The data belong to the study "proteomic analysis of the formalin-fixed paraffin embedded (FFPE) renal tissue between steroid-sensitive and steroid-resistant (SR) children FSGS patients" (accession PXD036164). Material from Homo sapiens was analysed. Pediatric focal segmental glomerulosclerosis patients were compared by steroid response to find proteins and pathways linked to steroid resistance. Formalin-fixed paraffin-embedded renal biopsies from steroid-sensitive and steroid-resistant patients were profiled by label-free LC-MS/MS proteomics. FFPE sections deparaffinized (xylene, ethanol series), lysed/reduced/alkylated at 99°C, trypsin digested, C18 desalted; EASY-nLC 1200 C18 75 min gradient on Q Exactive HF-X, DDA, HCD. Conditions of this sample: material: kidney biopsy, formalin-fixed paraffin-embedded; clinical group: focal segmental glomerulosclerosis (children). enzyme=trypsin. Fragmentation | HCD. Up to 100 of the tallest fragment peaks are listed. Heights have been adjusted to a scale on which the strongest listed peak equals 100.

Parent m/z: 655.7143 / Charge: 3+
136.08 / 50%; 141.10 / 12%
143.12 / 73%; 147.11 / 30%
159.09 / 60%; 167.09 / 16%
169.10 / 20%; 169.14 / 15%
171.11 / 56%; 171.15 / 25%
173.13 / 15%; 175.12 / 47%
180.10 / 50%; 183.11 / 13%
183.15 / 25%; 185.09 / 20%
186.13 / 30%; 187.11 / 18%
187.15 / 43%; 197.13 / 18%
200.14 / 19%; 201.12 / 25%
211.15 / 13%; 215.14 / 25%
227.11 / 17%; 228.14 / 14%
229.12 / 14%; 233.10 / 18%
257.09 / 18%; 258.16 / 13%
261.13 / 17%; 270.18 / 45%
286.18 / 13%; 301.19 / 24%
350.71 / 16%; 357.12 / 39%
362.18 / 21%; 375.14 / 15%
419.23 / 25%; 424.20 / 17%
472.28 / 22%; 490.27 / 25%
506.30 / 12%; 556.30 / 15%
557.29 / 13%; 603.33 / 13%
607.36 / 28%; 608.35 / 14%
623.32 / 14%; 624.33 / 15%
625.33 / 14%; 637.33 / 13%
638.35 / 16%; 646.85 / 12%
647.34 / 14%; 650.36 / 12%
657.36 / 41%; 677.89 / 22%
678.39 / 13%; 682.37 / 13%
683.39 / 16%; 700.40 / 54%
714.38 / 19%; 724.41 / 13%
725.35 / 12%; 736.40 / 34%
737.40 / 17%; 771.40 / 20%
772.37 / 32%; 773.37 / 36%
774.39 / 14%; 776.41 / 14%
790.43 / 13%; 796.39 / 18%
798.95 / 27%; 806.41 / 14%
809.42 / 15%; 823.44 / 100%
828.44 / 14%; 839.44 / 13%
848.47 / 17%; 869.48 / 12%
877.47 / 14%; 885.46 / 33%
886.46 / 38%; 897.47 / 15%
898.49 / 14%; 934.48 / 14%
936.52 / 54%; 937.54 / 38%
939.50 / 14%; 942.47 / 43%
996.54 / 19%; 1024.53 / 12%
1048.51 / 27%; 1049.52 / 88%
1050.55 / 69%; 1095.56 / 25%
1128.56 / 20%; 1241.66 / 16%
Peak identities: a2+ (143.12) | y1+ (147.11) | b2+ (171.11) | b3+ (270.18) | y7++ (350.71) | y4+ (419.23) | y5+ (490.27) | y6+ (603.33) | y7-NH3+ (683.39) | y7+ (700.40) | y16-NH3++ (790.43) | y16++ (798.95) | y9+ (828.44) | y17++ (848.47) | y10+ (885.46) | y12+ (1128.56) | y13+ (1241.66)
Candidate peptides: {"GIVVGIK[+57.0215]LDQGGAPLAGTNK": "60%", "GIVVGIKLD[+57.0215]QGGAPLAGTNK": "10%"}
Same sequence; the site is what is uncertain.
Measured neutral mass: 1964.121 Da